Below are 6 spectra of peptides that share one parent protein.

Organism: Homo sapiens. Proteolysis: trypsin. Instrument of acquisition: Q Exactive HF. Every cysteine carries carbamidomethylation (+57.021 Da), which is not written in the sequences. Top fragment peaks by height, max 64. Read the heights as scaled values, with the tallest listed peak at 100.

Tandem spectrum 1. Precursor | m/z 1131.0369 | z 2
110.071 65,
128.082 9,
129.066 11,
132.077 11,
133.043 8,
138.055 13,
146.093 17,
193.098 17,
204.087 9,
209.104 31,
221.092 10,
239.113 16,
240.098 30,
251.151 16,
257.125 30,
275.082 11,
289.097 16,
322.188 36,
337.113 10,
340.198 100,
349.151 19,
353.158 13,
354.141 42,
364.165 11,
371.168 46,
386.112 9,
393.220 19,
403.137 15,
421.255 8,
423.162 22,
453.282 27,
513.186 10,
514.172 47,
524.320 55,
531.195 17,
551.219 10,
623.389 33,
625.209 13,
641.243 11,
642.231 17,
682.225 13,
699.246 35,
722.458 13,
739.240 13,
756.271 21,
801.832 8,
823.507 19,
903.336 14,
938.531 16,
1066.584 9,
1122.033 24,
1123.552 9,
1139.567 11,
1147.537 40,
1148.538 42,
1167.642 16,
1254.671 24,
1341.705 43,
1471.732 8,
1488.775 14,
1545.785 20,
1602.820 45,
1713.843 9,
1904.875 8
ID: QQNCQGGFSSTQDTVVALHAL [very high]
Labelled peaks: y3 340.198, y4 453.282, y5 524.320, y6 623.389, y7 722.458, y8 823.507, y9 938.531, y10 1066.584, y11 1167.642, y12 1254.671, y13 1341.705, y14 1488.775, y15 1545.785, y16 1602.820, b2 257.125, b3 371.168, b4 531.195, y3-H2O 322.188, y14-NH3 1471.732, y17-NH3 1713.843, b2-H2O 239.113, b2-NH3 240.098, b3-H2O 353.158, b3-NH3 354.141, b4-H2O 513.186, b4-NH3 514.172, b5-H2O 641.243, b5-NH3 642.231, b6-NH3 699.246, b7-NH3 756.271, b8-NH3 903.336, precursor-H2O(2+) 1122.033, int HA 209.104, int LH 251.151, int NC 275.082, int CQ 289.097, int GGFS 349.151, int QNC 403.137, int VALH 421.255, Imm-H 110.071, Imm-C(cam) 133.043

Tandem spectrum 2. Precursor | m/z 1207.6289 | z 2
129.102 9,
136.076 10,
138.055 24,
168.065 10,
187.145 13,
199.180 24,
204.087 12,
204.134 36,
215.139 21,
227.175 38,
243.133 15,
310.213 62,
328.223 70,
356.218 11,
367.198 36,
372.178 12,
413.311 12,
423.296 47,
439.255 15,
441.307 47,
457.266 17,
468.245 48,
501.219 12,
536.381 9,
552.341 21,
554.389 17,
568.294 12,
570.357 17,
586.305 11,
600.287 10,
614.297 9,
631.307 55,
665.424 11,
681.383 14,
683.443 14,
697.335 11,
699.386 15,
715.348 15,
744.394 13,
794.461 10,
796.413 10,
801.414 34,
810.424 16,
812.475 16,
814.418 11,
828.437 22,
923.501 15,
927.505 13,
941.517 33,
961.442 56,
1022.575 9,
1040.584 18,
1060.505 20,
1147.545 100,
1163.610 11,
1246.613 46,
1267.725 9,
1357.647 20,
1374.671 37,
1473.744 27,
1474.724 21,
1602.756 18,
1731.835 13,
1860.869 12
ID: IITILEEEVQVSVCGLYTYGK [very high]
Labelled peaks: y2 204.134, y3 367.198, y4 468.245, y5 631.307, y6 744.394, y7 801.414, y8 961.442, y9 1060.505, y10 1147.545, y11 1246.613, y12 1374.671, y13 1473.744, y15 1731.835, y16 1860.869, b2 227.175, b3 328.223, b4 441.307, b5 554.389, b7 812.475, b8 941.517, b9 1040.584, b11 1267.725, y1-H2O 129.102, y12-NH3 1357.647, b3-H2O 310.213, b4-H2O 423.296, b5-H2O 536.381, b6-H2O 665.424, b7-H2O 794.461, b8-H2O 923.501, b9-H2O 1022.575, a2 199.180, a4 413.311, int IT-CO 187.145, int IT 215.139, int LE 243.133, int ILE 356.218, int LEE 372.178, int TILE 457.266, int LEEE 501.219, Imm-Y 136.076

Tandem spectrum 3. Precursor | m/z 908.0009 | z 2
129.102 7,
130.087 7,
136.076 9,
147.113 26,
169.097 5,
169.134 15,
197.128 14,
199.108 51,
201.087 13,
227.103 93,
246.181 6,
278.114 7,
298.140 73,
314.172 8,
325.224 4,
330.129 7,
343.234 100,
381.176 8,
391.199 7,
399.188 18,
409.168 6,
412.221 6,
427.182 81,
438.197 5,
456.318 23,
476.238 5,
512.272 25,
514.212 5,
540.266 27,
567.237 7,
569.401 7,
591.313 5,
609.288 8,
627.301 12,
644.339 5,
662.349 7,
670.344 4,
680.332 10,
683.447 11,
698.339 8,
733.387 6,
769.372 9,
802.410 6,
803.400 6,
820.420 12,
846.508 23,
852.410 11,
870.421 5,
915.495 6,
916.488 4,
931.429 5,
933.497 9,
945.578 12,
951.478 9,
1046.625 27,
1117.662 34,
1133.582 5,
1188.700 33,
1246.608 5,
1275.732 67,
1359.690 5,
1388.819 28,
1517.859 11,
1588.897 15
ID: PEAELSAATVYNLLPVK [very high]
Labelled peaks: y1 147.113, y2 246.181, y3 343.234, y4 456.318, y5 569.401, y6 683.447, y7 846.508, y8 945.578, y9 1046.625, y10 1117.662, y11 1188.700, y12 1275.732, y13 1388.819, y14 1517.859, y15 1588.897, b2 227.103, b3 298.140, b4 427.182, b5 540.266, b6 627.301, b7 698.339, b8 769.372, b9 870.421, b13 1359.690, y1-H2O 129.102, y1-NH3 130.087, y3-H2O 325.224, b4-H2O 409.168, b6-H2O 609.288, b7-H2O 680.332, b9-H2O 852.410, b10-H2O 951.478, a2 199.108, a4 399.188, a5 512.272, a7 670.344, int PV-CO 169.134, int PV 197.128, int EA 201.087, int YN 278.114, int AEL 314.172, int EAE 330.129, int YNL 391.199, Imm-Y 136.076

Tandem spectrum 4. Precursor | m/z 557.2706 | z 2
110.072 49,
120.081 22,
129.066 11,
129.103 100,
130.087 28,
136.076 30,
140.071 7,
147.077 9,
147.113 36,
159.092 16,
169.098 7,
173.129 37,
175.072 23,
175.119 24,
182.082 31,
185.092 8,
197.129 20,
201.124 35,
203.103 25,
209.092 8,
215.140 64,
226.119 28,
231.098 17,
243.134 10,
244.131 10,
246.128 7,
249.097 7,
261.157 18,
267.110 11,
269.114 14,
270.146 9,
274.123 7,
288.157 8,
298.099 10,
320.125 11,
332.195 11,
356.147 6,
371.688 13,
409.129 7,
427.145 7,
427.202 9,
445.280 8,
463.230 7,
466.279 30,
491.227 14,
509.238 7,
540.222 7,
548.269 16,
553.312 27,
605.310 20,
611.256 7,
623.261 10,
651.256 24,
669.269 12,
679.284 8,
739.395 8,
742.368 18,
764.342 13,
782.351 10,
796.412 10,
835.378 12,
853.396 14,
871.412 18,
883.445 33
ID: EIEHCLANK [very high]
Labelled peaks: y1 147.113, y2 261.157, y3 332.195, y4 445.280, y5 605.310, y6 742.368, y6(2+) 371.688, y7 871.412, b2 243.134, b4 509.238, b5 669.269, b6 782.351, b7 853.396, b7(2+) 427.202, y1-H2O 129.103, y1-NH3 130.087, y2-NH3 244.131, b4-H2O 491.227, b5-H2O 651.256, b6-H2O 764.342, b7-H2O 835.378, a2 215.140, precursor-H2O(2+) 548.269, int IEHC 540.222, Imm-H 110.072

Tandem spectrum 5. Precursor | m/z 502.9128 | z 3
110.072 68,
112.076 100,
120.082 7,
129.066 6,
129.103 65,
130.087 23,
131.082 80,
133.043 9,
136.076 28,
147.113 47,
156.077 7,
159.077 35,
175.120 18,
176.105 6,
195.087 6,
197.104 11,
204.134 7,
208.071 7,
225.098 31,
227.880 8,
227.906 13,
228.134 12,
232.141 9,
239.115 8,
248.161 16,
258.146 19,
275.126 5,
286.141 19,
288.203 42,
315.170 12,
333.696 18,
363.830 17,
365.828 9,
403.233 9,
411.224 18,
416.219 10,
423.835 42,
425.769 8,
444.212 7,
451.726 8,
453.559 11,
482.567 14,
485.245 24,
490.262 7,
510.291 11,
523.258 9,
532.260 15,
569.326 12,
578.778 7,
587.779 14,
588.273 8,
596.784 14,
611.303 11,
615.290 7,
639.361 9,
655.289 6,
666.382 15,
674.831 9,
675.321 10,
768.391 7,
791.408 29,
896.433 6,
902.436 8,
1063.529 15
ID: SAK[Formyl]EGSQGSHVYTK [high]
Labelled peaks: y1 147.113, y2 248.161, y3 411.224, y4 510.291, y7 791.408, y10 1063.529, y10(2+) 532.260, y11(2+) 596.784, y12(2+) 674.831, b2 159.077, b3 315.170, b4 444.212, b6 588.273, y1-H2O 129.103, y1-NH3 130.087, y8-NH3 902.436, y8-NH3(2+) 451.726, y10-H2O(2+) 523.258, y11-H2O(2+) 587.779, a2 131.082, a4 416.219, int SH-CO 197.104, int SH 225.098, int AK[Formyl] 228.134, int K[Formyl]E-CO 258.146, int K[Formyl]E 286.141, Imm-H 110.072, Imm-Y 136.076

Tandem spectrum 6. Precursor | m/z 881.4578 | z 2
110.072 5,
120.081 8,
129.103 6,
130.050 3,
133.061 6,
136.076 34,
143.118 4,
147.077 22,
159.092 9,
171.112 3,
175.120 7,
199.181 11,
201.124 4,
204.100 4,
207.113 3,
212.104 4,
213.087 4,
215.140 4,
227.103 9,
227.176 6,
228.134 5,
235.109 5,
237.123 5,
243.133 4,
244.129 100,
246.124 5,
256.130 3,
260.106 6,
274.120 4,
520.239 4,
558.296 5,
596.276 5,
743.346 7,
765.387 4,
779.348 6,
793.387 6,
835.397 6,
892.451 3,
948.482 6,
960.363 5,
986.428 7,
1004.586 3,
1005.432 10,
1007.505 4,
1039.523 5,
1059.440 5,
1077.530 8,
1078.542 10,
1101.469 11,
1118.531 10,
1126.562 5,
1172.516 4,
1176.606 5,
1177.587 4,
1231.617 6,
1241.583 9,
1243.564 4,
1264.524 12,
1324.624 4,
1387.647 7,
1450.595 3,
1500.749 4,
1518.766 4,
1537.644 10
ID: KDEFPFALEVQTLPQ [very high]
Labelled peaks: y1 147.077, b2 244.129, b4 520.239, b7 835.397, b8 948.482, b9 1077.530, b10 1176.606, b13 1518.766, y1-NH3 130.050, b2-NH3 227.103, b13-H2O 1500.749, int PFALE 558.296, Imm-F 120.081, b9 isotope 1078.542

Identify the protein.
Alpha-2-macroglobulin (A2M, Q7SIH1, Bos taurus).